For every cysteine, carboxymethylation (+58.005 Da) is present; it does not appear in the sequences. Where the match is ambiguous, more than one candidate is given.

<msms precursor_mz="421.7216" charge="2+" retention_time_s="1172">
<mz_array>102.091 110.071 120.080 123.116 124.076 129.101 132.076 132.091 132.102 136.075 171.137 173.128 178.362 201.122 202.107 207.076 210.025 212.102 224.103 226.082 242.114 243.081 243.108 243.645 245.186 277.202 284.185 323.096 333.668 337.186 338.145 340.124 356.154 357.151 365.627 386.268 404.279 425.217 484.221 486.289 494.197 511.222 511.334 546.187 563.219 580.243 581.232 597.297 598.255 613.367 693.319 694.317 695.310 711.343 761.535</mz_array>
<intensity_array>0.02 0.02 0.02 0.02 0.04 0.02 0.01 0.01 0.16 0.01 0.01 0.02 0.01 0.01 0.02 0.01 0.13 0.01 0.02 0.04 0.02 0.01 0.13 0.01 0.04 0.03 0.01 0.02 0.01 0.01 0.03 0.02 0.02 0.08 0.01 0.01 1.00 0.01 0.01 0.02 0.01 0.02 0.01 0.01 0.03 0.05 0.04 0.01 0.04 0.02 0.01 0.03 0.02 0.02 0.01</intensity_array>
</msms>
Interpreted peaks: 132.102 [y1], 245.186 [y2], 486.289 [y5], 243.108 [b2], 357.151 [b3], 511.222 [b5], 598.255 [b6], 711.343 [b7], 226.082 [b2-NH3], 340.124 [b3-NH3], 494.197 [b5-NH3], 580.243 [b6-H2O], 581.232 [b6-NH3], 694.317 [b7-NH3], 224.103 [internal-PGS-H2O], 242.114 [internal-PGS], 356.154 [internal-NPGS]
Likeliest peptide: NQNPGSLL (confidence 99%)
Modifications: none
Elemental formula: C35H59N11O13
Monoisotopic mass: 841.4294 Da
Mass error: -0.9 ppm
Matched intensity: 31%
Backbone bonds with an ion: 5 of 7
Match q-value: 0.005
Precursor neutral mass: 841.429 Da
Cleavage: one end was not made by the enzyme
Order taken from the database: N1-Q2, P4-G5

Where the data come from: The sample material stems from Homo sapiens. Conditions of this sample: material: sperm; extract: acid-extracted protamines, gel bands of protamine 1 and 2. The proteins were cleaved with chymotrypsin. Analysis was carried out on Orbitrap Fusion Lumos.